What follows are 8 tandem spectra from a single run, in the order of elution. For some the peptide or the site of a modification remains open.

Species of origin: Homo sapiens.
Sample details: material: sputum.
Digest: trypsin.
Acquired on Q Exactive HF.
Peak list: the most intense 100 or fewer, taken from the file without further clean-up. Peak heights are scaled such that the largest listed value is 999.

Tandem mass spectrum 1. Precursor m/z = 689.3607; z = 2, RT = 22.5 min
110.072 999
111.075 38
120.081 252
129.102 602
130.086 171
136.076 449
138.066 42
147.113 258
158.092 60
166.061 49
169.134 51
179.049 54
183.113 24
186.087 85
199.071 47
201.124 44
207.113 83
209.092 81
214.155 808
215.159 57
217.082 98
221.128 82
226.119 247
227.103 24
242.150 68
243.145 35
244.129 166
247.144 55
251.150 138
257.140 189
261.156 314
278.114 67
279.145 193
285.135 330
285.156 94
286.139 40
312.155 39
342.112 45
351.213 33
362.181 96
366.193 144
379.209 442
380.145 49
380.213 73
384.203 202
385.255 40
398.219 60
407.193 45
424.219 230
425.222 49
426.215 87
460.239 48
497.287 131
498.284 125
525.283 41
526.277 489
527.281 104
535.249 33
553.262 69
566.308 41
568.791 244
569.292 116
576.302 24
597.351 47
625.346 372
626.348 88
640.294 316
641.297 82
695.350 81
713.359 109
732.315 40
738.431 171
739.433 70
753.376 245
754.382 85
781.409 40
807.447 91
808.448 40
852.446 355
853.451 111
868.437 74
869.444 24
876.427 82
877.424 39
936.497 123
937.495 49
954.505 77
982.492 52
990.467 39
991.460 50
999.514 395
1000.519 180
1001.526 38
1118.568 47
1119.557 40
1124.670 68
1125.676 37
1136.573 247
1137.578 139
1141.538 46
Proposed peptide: (cam)-ALHFVISEYNK
Probability: 75%
Other candidates: -
Neutral mass: 1376.707 Da
Marked peaks: 110.072 = immonium H; 111.075 = immonium H isotope; 120.081 = immonium F; 129.102 = y1-H2O; 130.086 = y1-NH3; 136.076 = immonium Y; 147.113 = y1; 183.113 = internal IS-H2O; 199.071 = internal SE-H2O; 201.124 = internal IS; 214.155 = a2; 215.159 = a2 isotope; 217.082 = internal SE; 242.150 = b2; 243.145 = y2-H2O; 244.129 = y2-NH3; 247.144 = internal FV; 251.150 = internal LH; 257.140 = internal HF-CO; 261.156 = y2; 278.114 = internal YN; 285.135 = internal HF; 286.139 = internal HF isotope; 351.213 = a3; 379.209 = b3; 380.145 = internal SEY; 380.213 = b3 isotope; 384.203 = internal HFV; 398.219 = internal LHF; 407.193 = y3-NH3; 424.219 = y3; 425.222 = y3 isotope; 497.287 = internal LHFV; 498.284 = a4; 526.277 = b4; 527.281 = b4 isotope; 535.249 = y4-H2O; 553.262 = y4; 568.791 = y9 2+; 569.292 = y9 2+ isotope; 597.351 = a5; 625.346 = b5; 626.348 = b5 isotope; 640.294 = y5; 641.297 = y5 isotope; 738.431 = b6; 739.433 = b6 isotope; 753.376 = y6; 754.382 = y6 isotope; 807.447 = b7-H2O; 808.448 = b7-H2O isotope; 852.446 = y7; 853.451 = y7 isotope; 936.497 = b8-H2O; 937.495 = b8-H2O isotope; 954.505 = b8; 982.492 = y8-NH3; 999.514 = y8; 1000.519 = y8 isotope; 1001.526 = y8 2nd isotope; 1118.568 = y9-H2O; 1119.557 = y9-NH3; 1136.573 = y9; 1137.578 = y9 isotope

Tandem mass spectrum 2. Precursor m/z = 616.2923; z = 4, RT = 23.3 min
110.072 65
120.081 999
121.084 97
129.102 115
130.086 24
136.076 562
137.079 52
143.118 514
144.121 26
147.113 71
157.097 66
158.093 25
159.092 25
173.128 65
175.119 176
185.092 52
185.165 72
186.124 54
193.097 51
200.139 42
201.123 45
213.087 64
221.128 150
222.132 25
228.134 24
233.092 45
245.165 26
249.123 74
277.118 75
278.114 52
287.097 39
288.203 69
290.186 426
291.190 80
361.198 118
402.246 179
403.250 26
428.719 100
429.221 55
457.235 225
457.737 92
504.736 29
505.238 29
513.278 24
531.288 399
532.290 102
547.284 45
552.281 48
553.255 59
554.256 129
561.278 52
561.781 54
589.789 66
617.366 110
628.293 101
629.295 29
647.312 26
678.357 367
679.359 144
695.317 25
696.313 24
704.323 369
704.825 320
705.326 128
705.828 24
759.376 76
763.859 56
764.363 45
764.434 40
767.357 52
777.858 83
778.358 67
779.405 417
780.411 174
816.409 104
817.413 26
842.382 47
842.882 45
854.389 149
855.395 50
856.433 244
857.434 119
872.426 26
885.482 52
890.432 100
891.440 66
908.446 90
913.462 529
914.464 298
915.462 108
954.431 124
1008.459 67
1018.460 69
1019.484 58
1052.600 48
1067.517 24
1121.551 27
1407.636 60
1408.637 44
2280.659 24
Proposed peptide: YNGHRPEPGLGGGDFETFENLR
Probability: 99%
Other candidates: -
Precursor mass error: -0.4 ppm; Neutral mass: 2461.140 Da
Marked peaks: 110.072 = immonium H; 120.081 = immonium F; 121.084 = immonium F isotope; 136.076 = immonium Y; 137.079 = immonium Y isotope; 158.093 = y1-NH3; 175.119 = y1; 200.139 = internal NL-CO; 221.128 = internal TF-CO; 222.132 = internal TF-CO isotope; 228.134 = internal NL; 249.123 = internal TF; 277.118 = internal FE; 278.114 = b2; 287.097 = internal GGGD; 288.203 = y2; 402.246 = y3; 403.250 = y3 isotope; 504.736 = b9 2+; 505.238 = b9 2+ isotope; 513.278 = y4-H2O; 531.288 = y4; 532.290 = y4 isotope; 561.278 = b10 2+; 561.781 = b10 2+ isotope; 589.789 = b11 2+; 628.293 = b5; 629.295 = b5 isotope; 678.357 = y5; 679.359 = y5 isotope; 695.317 = b14-H2O 2+; 704.323 = b14 2+; 704.825 = b14 2+ isotope; 705.326 = b14 2+ 2nd isotope; 705.828 = b14 2+ 3rd isotope; 777.858 = b15 2+; 778.358 = b15 2+ isotope; 779.405 = y6; 780.411 = y6 isotope; 842.382 = b16 2+; 842.882 = b16 2+ isotope; 854.389 = b7; 855.395 = b7 isotope; 890.432 = y7-H2O; 891.440 = y7-H2O isotope; 908.446 = y7; 1008.459 = b9; 1121.551 = b10; 1407.636 = b14; 1408.637 = b14 isotope

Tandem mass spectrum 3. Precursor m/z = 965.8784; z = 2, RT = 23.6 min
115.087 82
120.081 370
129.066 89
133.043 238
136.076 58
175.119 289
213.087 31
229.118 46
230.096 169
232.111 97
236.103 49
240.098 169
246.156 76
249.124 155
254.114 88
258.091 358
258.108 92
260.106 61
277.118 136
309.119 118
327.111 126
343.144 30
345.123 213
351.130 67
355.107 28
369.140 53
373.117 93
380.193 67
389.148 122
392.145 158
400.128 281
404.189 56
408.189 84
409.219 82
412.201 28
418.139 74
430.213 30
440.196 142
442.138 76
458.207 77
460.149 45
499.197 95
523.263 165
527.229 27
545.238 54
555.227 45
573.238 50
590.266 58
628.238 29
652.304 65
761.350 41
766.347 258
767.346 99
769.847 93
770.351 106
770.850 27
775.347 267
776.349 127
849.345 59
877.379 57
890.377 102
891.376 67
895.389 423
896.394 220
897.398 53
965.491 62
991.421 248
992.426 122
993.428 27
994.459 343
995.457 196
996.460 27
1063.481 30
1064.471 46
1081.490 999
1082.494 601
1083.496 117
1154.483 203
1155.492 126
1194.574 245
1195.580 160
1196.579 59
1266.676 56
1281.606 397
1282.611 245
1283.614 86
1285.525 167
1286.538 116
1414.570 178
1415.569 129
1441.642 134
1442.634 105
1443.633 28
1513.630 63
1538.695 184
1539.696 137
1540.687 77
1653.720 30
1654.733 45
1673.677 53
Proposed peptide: EQC(cam)VEMYTDGQWNDR
Probability: 90%
Other candidates: -
Precursor mass error: -10.3 ppm; Neutral mass: 1929.742 Da
Marked peaks: 133.043 = immonium C(cam); 136.076 = immonium Y; 175.119 = y1; 240.098 = b2-H2O; 258.108 = b2; 389.148 = internal C(cam)VE; 400.128 = b3-H2O; 404.189 = y3; 418.139 = b3; 499.197 = b4-H2O; 573.238 = y4-NH3; 590.266 = y4; 628.238 = b5-H2O; 775.347 = y6; 776.349 = y6 isotope; 890.377 = y7; 891.376 = y7 isotope; 991.421 = y8; 992.426 = y8 isotope; 993.428 = y8 2nd isotope; 1154.483 = y9; 1155.492 = y9 isotope; 1285.525 = y10; 1286.538 = y10 isotope; 1414.570 = y11; 1415.569 = y11 isotope; 1513.630 = y12; 1673.677 = y13

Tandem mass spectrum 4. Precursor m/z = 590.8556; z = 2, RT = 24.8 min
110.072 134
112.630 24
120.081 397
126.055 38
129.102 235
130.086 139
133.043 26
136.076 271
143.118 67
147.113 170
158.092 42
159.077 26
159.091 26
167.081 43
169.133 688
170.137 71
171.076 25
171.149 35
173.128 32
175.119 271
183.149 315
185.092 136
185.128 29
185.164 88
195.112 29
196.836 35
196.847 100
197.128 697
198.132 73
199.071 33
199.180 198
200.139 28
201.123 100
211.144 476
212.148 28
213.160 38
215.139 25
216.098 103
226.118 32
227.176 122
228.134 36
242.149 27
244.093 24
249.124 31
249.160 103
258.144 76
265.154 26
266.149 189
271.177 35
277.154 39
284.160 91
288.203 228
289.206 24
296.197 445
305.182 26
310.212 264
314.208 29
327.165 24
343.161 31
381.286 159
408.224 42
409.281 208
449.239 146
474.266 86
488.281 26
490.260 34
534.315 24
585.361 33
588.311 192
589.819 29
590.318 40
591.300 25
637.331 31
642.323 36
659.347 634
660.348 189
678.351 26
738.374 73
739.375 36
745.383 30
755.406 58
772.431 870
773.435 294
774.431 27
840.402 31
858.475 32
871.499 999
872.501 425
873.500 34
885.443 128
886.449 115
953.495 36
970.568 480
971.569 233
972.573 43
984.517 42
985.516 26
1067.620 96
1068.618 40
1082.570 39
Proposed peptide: LPVVLANGQ(deam)IR
Probability: 95%
Other candidates: -
Precursor mass error: -0.8 ppm; Neutral mass: 1179.697 Da
Marked peaks: 158.092 = y1-NH3; 169.133 = internal PV-CO; 170.137 = internal PV-CO isotope; 175.119 = y1; 183.149 = a2; 185.128 = internal LA; 185.164 = internal VL-CO; 197.128 = internal PV; 198.132 = internal PV isotope; 211.144 = b2; 212.148 = b2 isotope; 213.160 = internal VL; 271.177 = y2-NH3; 288.203 = y2; 289.206 = y2 isotope; 296.197 = internal PVV; 310.212 = b3; 381.286 = a4; 409.281 = b4; 474.266 = y4; 534.315 = y10 2+; 588.311 = y5; 642.323 = y6-NH3; 659.347 = y6; 660.348 = y6 isotope; 755.406 = y7-NH3; 772.431 = y7; 773.435 = y7 isotope; 774.431 = y7 2nd isotope; 871.499 = y8; 872.501 = y8 isotope; 873.500 = y8 2nd isotope; 970.568 = y9; 971.569 = y9 isotope; 972.573 = y9 2nd isotope; 1067.620 = y10; 1068.618 = y10 isotope

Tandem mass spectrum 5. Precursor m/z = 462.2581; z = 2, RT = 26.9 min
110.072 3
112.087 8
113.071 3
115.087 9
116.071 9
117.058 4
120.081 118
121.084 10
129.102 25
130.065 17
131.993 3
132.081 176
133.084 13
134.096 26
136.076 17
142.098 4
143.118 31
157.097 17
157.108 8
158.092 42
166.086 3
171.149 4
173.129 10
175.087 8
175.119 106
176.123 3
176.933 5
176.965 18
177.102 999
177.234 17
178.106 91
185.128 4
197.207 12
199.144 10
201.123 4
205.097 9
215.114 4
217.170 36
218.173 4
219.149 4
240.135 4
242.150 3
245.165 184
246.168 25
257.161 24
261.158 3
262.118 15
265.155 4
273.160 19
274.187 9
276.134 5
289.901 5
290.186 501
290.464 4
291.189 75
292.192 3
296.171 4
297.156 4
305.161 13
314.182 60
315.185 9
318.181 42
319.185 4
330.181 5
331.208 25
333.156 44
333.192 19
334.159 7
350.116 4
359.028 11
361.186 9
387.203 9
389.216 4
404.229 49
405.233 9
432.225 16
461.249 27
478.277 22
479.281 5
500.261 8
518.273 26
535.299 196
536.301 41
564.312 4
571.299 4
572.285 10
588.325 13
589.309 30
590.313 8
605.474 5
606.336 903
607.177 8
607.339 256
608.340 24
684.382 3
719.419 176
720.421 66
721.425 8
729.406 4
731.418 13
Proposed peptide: (cam)-FIAGFGVR
Probability: 85%
Other candidates: -
Precursor mass error: -0.9 ppm; Neutral mass: 922.502 Da
Marked peaks: 112.087 = immonium R-NH3; 120.081 = immonium F; 121.084 = immonium F isotope; 129.102 = internal GV-CO; 157.097 = internal GV; 157.108 = y1-H2O; 158.092 = y1-NH3; 175.119 = y1; 176.123 = y1 isotope; 177.102 = a1; 178.106 = a1 isotope; 185.128 = internal IA; 205.097 = b1; 242.150 = internal IAG; 257.161 = y2-NH3; 262.118 = internal GFG; 274.187 = y2; 276.134 = internal AGF; 290.186 = a2; 291.189 = a2 isotope; 292.192 = a2 2nd isotope; 314.182 = y3-NH3; 315.185 = y3-NH3 isotope; 318.181 = b2; 319.185 = b2 isotope; 331.208 = y3; 333.156 = internal AGFG; 334.159 = internal AGFG isotope; 361.186 = internal GFGV; 389.216 = b3; 478.277 = y4; 479.281 = y4 isotope; 518.273 = y5-NH3; 535.299 = y5; 536.301 = y5 isotope; 589.309 = y6-NH3; 590.313 = y6-NH3 isotope; 606.336 = y6; 607.339 = y6 isotope; 608.340 = y6 2nd isotope; 719.419 = y7; 720.421 = y7 isotope; 721.425 = y7 2nd isotope

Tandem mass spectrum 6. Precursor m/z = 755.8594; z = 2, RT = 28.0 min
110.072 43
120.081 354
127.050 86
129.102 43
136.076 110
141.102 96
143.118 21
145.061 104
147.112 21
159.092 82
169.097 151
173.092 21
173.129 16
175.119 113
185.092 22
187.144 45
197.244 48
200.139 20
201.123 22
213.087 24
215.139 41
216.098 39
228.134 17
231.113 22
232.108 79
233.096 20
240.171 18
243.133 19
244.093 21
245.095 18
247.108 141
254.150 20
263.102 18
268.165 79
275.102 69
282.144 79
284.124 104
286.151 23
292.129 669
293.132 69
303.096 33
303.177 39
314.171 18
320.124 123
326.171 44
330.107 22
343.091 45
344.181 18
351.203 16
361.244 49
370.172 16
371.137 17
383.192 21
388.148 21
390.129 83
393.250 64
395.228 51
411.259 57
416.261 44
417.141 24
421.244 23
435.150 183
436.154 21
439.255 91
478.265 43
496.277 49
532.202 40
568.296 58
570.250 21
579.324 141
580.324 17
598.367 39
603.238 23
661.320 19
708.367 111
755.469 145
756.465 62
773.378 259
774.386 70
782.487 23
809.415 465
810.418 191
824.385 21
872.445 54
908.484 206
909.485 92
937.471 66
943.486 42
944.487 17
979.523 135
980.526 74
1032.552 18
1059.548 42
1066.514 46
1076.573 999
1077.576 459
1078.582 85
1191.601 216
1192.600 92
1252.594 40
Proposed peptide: (cam)-DFDPAVTEYIQR
Probability: 55%
Other candidates: D(cam)FDPAVTEYIQR, 10%
Neutral mass: 1509.704 Da
Marked peaks for the leading candidate: 120.081 = immonium F; 136.076 = immonium Y; 141.102 = internal PA-CO; 145.061 = a1; 169.097 = internal PA; 173.129 = internal VT-CO; 175.119 = y1; 185.092 = internal DP-CO; 201.123 = internal VT; 213.087 = internal DP; 263.102 = internal FD; 268.165 = internal PAV; 284.124 = internal DPA; 286.151 = y2-NH3; 292.129 = a2; 293.132 = a2 isotope; 303.177 = y2; 320.124 = b2; 383.192 = internal DPAV; 416.261 = y3; 417.141 = b3-H2O; 435.150 = b3; 436.154 = b3 isotope; 532.202 = b4; 579.324 = y4; 580.324 = y4 isotope; 603.238 = b5; 661.320 = y11-NH3 2+; 708.367 = y5; 809.415 = y6; 810.418 = y6 isotope; 908.484 = y7; 909.485 = y7 isotope; 979.523 = y8; 980.526 = y8 isotope; 1059.548 = y9-NH3; 1076.573 = y9; 1077.576 = y9 isotope; 1078.582 = y9 2nd isotope; 1191.601 = y10; 1192.600 = y10 isotope

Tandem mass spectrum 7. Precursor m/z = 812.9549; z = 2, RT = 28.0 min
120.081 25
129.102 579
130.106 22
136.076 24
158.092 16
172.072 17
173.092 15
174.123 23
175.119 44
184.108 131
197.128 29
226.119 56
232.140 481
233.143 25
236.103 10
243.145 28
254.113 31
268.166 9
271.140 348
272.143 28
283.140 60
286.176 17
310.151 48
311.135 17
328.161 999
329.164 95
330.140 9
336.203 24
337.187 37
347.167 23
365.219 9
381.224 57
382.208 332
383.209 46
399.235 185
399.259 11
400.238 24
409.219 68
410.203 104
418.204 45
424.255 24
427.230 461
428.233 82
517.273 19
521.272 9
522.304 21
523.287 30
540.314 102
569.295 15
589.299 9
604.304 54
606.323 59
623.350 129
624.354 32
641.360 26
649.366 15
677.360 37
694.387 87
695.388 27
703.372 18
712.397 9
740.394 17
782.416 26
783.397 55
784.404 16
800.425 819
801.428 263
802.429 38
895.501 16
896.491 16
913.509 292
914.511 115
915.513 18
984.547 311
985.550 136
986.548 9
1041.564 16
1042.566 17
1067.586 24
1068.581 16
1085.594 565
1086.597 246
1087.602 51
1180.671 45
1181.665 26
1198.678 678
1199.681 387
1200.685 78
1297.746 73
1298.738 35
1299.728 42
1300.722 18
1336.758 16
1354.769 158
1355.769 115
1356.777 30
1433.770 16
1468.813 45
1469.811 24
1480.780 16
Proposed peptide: (cam)-VNGVLTALPVSVADGR
Probability: 55%
Other candidates: -
Neutral mass: 1623.895 Da
Marked peaks: 129.102 = a1; 130.106 = a1 isotope; 158.092 = y1-NH3; 172.072 = internal NG; 173.092 = internal TA; 175.119 = y1; 197.128 = internal PV; 232.140 = y2; 233.143 = y2 isotope; 243.145 = a2; 254.113 = b2-NH3; 268.166 = internal LTA-H2O; 271.140 = b2; 272.143 = b2 isotope; 286.176 = internal LTA; 310.151 = b3-H2O; 311.135 = b3-NH3; 328.161 = b3; 329.164 = b3 isotope; 330.140 = y3-NH3; 347.167 = y3; 399.235 = a4; 399.259 = internal LTAL; 400.238 = a4 isotope; 409.219 = b4-H2O; 410.203 = b4-NH3; 418.204 = y4; 427.230 = b4; 428.233 = b4 isotope; 517.273 = y5; 522.304 = b5-H2O; 523.287 = b5-NH3; 540.314 = b5; 569.295 = internal PVSVAD; 604.304 = y6; 623.350 = b6-H2O; 624.354 = b6-H2O isotope; 641.360 = b6; 694.387 = b7-H2O; 695.388 = b7-H2O isotope; 703.372 = y7; 712.397 = b7; 782.416 = y8-H2O; 783.397 = y8-NH3; 784.404 = y8-NH3 isotope; 800.425 = y8; 801.428 = y8 isotope; 802.429 = y8 2nd isotope; 895.501 = y9-H2O; 896.491 = y9-NH3; 913.509 = y9; 914.511 = y9 isotope; 915.513 = y9 2nd isotope; 984.547 = y10; 985.550 = y10 isotope; 986.548 = y10 2nd isotope; 1067.586 = y11-H2O; 1068.581 = y11-H2O isotope; 1085.594 = y11; 1086.597 = y11 isotope; 1087.602 = y11 2nd isotope; 1180.671 = y12-H2O; 1181.665 = y12-H2O isotope; 1198.678 = y12; 1199.681 = y12 isotope; 1200.685 = y12 2nd isotope; 1297.746 = y13; 1298.738 = y13 isotope; 1336.758 = y14-H2O; 1354.769 = y14; 1355.769 = y14 isotope; 1356.777 = y14 2nd isotope; 1433.770 = b15-NH3; 1468.813 = y15; 1469.811 = y15 isotope

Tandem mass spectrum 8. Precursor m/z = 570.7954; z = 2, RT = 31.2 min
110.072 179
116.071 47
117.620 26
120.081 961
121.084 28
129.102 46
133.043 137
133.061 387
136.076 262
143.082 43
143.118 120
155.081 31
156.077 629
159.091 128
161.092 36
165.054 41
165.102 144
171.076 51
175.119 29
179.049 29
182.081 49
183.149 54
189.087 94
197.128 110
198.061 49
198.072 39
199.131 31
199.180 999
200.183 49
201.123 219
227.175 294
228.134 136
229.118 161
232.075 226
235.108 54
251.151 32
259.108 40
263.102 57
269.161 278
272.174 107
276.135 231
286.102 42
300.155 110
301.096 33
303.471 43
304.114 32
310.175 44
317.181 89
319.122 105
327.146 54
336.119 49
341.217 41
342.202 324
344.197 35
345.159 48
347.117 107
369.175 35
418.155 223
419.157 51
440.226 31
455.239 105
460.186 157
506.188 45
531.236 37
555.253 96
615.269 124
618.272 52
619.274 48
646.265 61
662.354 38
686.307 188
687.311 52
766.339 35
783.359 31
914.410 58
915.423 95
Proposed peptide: LLDIAC(cam)WIH
Probability: 99%
Other candidates: -
Precursor mass error: -3.1 ppm; Neutral mass: 1139.576 Da
Marked peaks: 110.072 = immonium H; 133.043 = immonium C(cam); 156.077 = y1; 159.091 = immonium W; 199.180 = a2; 200.183 = a2 isotope; 227.175 = b2; 251.151 = y2-H2O; 269.161 = y2; 300.155 = internal DIA; 342.202 = b3; 345.159 = internal IAC(cam); 418.155 = internal AC(cam)W; 419.157 = internal AC(cam)W isotope; 455.239 = y3; 460.186 = internal DIAC(cam); 531.236 = internal IAC(cam)W; 615.269 = y4; 686.307 = y5; 687.311 = y5 isotope; 914.410 = y7